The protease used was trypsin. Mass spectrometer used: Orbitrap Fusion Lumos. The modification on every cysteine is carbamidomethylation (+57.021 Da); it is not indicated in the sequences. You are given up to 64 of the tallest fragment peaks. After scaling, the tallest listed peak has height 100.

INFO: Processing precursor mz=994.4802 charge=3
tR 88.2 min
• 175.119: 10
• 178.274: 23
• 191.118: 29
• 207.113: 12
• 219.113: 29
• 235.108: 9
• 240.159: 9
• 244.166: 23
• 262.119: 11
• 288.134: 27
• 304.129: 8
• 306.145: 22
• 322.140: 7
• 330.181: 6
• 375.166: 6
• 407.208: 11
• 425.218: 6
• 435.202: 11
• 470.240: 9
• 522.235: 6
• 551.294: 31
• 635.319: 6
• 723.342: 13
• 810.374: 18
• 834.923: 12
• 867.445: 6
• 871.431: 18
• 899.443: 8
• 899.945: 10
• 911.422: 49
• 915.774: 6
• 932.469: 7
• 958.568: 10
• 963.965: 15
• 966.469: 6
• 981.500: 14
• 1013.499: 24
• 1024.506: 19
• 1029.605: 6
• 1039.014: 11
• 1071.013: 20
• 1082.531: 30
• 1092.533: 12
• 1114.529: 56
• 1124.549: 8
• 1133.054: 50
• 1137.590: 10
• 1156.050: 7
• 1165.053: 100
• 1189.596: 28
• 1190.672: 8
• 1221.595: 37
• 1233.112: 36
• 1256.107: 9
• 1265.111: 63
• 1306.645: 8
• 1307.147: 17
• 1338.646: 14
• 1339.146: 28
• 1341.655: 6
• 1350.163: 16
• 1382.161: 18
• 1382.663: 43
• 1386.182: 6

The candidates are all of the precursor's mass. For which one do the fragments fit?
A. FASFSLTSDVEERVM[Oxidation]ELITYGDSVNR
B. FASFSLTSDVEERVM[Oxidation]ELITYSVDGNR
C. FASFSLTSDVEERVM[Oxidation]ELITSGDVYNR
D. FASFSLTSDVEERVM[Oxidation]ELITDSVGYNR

FASFSLTSDVEERVM[Oxidation]ELITSGDVYNR, candidate C. Count of matched b and y ions: 18 for A, 18 for B, 20 for C and 18 for D.

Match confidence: 0.99
Fragment annotation: 175.119 = y1+ | 191.118 = a2+ | 207.113 = internal SF-CO | 219.113 = b2+ | 235.108 = internal SF | 288.134 = b3-H2O+ | 304.129 = internal SFS-H2O | 306.145 = b3+ | 322.140 = internal SFS | 435.202 = b4-H2O+ | 522.235 = b5-H2O+ | 551.294 = y4+ | 635.319 = b6-H2O+ | 723.342 = y6+ | 810.374 = y7+ | 834.923 = y14++ | 867.445 = y15-CH4SO++ | 899.443 = y15++ | 899.945 = y15++ isotope | 911.422 = y8+ | 963.965 = y16++ | 981.500 = y17-CH4SO++ | 1013.499 = y17++ | 1024.506 = y9+ | 1039.014 = y18-CH4SO++ | 1071.013 = y18++ | 1082.531 = y19-CH4SO++ | 1114.529 = y19++ | 1133.054 = y20-CH4SO++ | 1137.590 = y10+ | 1156.050 = y20-H2O++ | 1165.053 = y20++ | 1189.596 = y21-CH4SO++ | 1221.595 = y21++ | 1233.112 = y22-CH4SO++ | 1256.107 = y22-H2O++ | 1265.111 = y22++ | 1306.645 = y23-CH4SO++ | 1307.147 = y23-CH4SO++ isotope | 1338.646 = y23++ | 1339.146 = y23++ isotope | 1350.163 = y24-CH4SO++ | 1382.161 = y24++ | 1382.663 = y24++ isotope